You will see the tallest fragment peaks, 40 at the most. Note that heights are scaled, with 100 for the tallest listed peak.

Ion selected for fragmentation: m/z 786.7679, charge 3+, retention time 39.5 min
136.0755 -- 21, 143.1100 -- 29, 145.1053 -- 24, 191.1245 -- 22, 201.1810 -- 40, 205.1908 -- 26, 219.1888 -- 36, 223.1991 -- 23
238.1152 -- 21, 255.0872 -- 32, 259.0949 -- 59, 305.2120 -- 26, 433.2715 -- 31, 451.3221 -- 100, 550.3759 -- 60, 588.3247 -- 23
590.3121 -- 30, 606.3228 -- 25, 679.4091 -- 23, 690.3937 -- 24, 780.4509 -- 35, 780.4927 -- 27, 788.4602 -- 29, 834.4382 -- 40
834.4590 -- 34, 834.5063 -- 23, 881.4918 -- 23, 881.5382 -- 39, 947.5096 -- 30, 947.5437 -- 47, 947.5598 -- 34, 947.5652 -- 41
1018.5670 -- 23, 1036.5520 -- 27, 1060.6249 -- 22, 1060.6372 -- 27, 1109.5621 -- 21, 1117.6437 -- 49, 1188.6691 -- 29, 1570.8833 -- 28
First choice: [+304.2054]-PGM[+15.9949]VVTFGPTGLTTEVK[+304.2054] [0.50] / anything else [0.50]
Precursor neutral mass: 2357.282 Da
Matched peaks:
451.3221,y1
550.3759,y2
881.5382,y5
305.2120,intact tag
606.3228,b3

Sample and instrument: Species sampled: Arachis hypogaea. Experimental condition: run type: fraction series; material: shell; extract: high-pH reversed-phase peptide fraction; itraq channels: mixed treatment conditions. Proteins were proteolysed with trypsin. Measurements were performed with TripleTOF 5600 as the instrument.